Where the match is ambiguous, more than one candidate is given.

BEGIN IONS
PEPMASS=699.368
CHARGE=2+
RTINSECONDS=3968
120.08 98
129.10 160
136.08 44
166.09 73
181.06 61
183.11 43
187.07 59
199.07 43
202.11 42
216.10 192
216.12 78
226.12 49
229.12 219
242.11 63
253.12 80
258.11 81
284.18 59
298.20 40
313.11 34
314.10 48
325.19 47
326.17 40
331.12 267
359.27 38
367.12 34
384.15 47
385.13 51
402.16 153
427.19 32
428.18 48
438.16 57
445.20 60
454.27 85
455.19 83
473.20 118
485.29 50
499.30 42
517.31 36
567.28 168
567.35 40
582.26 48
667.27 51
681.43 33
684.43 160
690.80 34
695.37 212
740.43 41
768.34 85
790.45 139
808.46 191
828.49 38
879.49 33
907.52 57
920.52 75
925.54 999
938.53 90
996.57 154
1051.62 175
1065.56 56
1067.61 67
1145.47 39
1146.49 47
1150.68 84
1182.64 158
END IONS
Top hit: SQDAAPGSPLDKLV - 99%
Modified residues: none | Theoretical neutral mass: 1396.7198 Da | Matched intensity: 58% | Cleavages seen: 7 of 13 | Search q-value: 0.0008 | Measured neutral mass: 1396.721 Da
Assignments:
int(DA)	187.07
b2-NH3	199.07
b2	216.10
int(APG)	226.12
int(LD)	229.12
int(PGS)	242.11
int(DAA)	258.11
b3-H2O	313.11
b3-NH3	314.10
int(PLD)	326.17
b3	331.12
y3	359.27
b4-H2O	384.15
b4-NH3	385.13
b4	402.16
a5	445.20
y9-H2O(2+)	454.27
b5-H2O	455.19
b5	473.20
int(PGSPLD)	567.28
int(PLDKL)	567.35
y6	684.43
y8	828.49
y9-H2O	907.52
y9	925.54
y10	996.57
y11	1067.61
y12	1182.64
Probable second peptide in the scan: KVPQVSTPTLVEV [z=2] - b7 740.43, b9 938.53, b10 1051.62, b11 1150.68

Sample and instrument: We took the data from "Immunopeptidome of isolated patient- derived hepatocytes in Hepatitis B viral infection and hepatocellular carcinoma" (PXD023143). Sample species: Homo sapiens. Peptides analyzed as is, no protease digest. Which instrument and fragmentation? Orbitrap Fusion Lumos and HCD.